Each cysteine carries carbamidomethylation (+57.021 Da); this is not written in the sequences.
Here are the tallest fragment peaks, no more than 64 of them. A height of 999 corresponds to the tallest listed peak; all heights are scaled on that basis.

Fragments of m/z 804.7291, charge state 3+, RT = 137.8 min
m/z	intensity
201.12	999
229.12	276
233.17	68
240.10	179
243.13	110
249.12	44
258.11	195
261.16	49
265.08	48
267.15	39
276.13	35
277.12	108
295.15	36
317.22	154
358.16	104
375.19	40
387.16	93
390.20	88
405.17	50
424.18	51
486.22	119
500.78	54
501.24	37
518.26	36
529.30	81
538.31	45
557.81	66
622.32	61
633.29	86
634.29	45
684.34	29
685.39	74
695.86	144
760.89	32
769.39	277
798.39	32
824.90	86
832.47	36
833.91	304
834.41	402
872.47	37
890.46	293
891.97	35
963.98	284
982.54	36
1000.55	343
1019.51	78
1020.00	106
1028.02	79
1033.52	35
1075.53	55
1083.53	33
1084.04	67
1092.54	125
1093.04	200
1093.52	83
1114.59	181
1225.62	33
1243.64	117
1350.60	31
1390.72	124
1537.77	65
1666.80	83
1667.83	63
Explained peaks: a2 at 201.12; b2 at 229.12; internal-FI-CO at 233.17; internal-EQ-H2O at 240.10; internal-IE at 243.13; internal-EF-CO at 249.12; internal-EQ at 258.11; internal-FI at 261.16; internal-FF-CO at 267.15; internal-QF at 276.13; internal-EF at 277.12; internal-FF at 295.15; y3 at 317.22; b3 at 358.16; internal-EQF-H2O at 387.16; internal-FIE at 390.20; internal-EQF at 405.17; internal-EFF at 424.18; b4 at 486.22; y9++ at 500.78; internal-IEQF at 518.26; y5 at 529.30; y10++ at 557.81; y11++ at 622.32; b5 at 633.29; y6 at 685.39; y12++ at 695.86; y13-NH3++ at 760.89; y13++ at 769.39; y14-H2O++ at 824.90; y7 at 832.47; y14++ at 833.91; y14++ iso1 at 834.41; y15++ at 890.46; y16++ at 963.98; y9-H2O at 982.54; y9 at 1000.55; y17-NH3++ at 1019.51; y17++ at 1028.02; y18-H2O++ at 1083.53; y18-NH3++ at 1084.04; y18++ at 1092.54; y18++ iso1 at 1093.04; y10 at 1114.59; y11-H2O at 1225.62; y11 at 1243.64; y12 at 1390.72; y13 at 1537.77; y14 at 1666.80
ID: DIEQFIEFFENPAFRPDGLK
Confidence: high
PTMs: none | Calculated monoisotopic mass: 2411.1798 Da | Explained intensity: 90% | Bonds covered: 14 of 19 | Source protein: Elongator complex protein 3 (Elp3, G3I6L2)

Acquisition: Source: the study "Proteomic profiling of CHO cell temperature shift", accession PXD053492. Sample source (organism): Cricetulus griseus. The sample: strain: CHO-K1 (monoclonal antibody producing); material: cells; medium: SFM-II; treatment: 37 °C (no shift). The sample was digested using trypsin. Setup: Orbitrap Eclipse, HCD.